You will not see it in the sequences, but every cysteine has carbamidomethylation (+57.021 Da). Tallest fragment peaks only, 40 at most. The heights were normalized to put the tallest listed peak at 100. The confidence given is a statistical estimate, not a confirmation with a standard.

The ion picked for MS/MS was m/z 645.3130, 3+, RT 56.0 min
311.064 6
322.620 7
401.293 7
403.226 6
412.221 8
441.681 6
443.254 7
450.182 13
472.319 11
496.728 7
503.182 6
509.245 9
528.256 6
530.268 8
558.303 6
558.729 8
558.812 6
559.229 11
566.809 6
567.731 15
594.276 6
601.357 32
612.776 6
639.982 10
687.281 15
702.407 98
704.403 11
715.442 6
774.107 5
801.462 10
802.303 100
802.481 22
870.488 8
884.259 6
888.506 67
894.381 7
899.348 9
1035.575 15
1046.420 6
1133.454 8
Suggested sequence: RPSAN[+0.9840]CDPFSVTEALIR (prob. 90%)
Formula: C82H132N24O28S
Theoretical neutral mass: 1932.9364 Da
What each peak is:
ion	m/z
b7	802.30
y6	702.41
y8	888.51
y5	601.36
b6	687.28
y9	1035.58
b8++	450.18
y4	472.32
y7	801.46
b5-H2O	509.25
b8	899.35
b10	1133.45
b4	412.22
y8-H2O	870.49
y10++	566.81
b9	1046.42
y10-NH3++	558.30

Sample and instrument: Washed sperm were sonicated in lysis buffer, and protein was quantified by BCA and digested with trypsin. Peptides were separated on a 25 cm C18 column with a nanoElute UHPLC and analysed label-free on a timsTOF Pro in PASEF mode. Sample details: organism: Macaca fascicularis; material: sperm. The proteins were cleaved with trypsin. Spectra from timsTOF Pro.